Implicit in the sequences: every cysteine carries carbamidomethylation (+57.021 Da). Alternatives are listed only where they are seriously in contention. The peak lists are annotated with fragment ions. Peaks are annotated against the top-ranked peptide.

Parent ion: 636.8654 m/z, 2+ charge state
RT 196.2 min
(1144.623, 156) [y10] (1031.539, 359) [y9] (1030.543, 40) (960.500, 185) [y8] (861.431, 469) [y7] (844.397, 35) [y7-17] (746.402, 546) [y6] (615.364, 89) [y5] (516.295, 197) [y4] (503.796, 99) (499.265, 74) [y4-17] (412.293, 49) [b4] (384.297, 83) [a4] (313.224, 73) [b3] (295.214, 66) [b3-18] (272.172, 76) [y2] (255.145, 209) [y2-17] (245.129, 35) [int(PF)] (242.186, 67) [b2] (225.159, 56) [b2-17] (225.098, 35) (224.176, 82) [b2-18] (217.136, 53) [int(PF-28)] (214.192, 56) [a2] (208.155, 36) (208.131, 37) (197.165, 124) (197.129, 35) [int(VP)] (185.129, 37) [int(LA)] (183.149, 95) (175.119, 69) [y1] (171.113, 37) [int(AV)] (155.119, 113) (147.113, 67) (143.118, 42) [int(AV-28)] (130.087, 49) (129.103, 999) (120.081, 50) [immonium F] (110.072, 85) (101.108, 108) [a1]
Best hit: KLAVN(deam)MVPFPR
Reliability: confident, 99%
Monoisotopic mass: 1271.7060 Da
Bonds covered: 9 of 10
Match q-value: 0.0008
Observed mass: 1271.716 Da

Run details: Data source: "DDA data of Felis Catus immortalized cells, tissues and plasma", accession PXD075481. The sample was prepared from Felis catus. Sample details: material: brain tissue; health: healthy. Digestion protease: trypsin. MS instrument: Q Exactive HF | fragmentation: HCD.